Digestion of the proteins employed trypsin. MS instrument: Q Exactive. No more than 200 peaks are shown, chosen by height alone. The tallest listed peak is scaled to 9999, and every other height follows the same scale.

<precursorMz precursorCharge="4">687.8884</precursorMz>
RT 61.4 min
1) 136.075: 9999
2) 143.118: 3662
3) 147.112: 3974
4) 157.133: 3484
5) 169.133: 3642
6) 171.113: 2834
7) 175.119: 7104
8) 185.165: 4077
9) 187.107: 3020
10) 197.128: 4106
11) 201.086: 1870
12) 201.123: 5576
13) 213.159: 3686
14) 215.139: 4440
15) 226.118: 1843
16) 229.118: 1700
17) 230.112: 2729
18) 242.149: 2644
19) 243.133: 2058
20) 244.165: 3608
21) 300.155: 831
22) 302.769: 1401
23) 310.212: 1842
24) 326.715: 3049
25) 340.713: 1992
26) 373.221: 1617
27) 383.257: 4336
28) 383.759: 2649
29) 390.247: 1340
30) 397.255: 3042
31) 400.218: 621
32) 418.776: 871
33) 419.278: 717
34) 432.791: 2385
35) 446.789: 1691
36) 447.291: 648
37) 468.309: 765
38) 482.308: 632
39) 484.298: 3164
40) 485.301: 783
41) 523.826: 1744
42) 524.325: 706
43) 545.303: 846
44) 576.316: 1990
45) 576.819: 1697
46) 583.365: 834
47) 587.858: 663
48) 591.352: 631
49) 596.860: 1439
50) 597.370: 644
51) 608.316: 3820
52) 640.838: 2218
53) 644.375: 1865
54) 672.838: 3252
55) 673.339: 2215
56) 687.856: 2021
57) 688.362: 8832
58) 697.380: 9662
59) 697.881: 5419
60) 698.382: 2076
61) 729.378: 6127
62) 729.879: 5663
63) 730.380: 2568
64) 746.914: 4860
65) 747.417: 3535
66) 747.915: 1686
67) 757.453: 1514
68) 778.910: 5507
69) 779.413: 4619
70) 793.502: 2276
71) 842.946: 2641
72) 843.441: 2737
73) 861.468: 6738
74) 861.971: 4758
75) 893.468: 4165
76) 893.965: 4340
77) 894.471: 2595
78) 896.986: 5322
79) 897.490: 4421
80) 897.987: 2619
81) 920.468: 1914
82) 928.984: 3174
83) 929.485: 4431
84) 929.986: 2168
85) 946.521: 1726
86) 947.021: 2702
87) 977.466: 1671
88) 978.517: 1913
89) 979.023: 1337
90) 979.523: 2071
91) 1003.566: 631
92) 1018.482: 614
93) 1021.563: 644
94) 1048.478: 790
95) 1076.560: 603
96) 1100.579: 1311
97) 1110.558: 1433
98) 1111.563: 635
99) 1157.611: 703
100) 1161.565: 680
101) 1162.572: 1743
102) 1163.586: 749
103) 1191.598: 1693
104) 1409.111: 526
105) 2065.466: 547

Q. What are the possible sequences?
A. {"RQAKPVIVATQVLESM(ox)IQNPRPTR": 0.99}

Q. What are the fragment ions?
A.
y1+: 175.119
PVI internal: 310.212
b6++: 340.713
y3+: 373.221
b7++: 397.255
VATQ internal: 400.218
b8++: 446.789
b8++ 13C: 447.291
b9++: 482.308
b4+: 484.298
b4+ 13C: 485.301
b10-H2O++: 523.826
b10-H2O++ 13C: 524.325
y10-CH4SO++: 576.316
y10-CH4SO++ 13C: 576.819
b11-H2O++: 587.858
b11++: 596.860
y10++: 608.316
y11-CH4SO++: 640.838
y11++: 672.838
y11++ 13C: 673.339
y12-CH4SO++: 697.380
y12-CH4SO++ 13C: 697.881
y12-CH4SO++ 13C2: 698.382
y12++: 729.378
y12++ 13C: 729.879
y12++ 13C2: 730.380
y13-CH4SO++: 746.914
y13-CH4SO++ 13C: 747.417
y13-CH4SO++ 13C2: 747.915
y13++: 778.910
y13++ 13C: 779.413
b7+: 793.502
y14++: 842.946
y14++ 13C: 843.441
y15-CH4SO++: 861.468
y15-CH4SO++ 13C: 861.971
y15++: 893.468
y15++ 13C: 893.965
y15++ 13C2: 894.471
y16-CH4SO++: 896.986
y16-CH4SO++ 13C: 897.490
y16-CH4SO++ 13C2: 897.987
y16-NH3++: 920.468
y16++: 928.984
y16++ 13C: 929.485
y16++ 13C2: 929.986
y17-CH4SO++: 946.521
y17-CH4SO++ 13C: 947.021
y17++: 978.517
y17++ 13C: 979.023
y17++ 13C2: 979.523

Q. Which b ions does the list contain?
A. b4, b6, b7, b8, b9 and b11.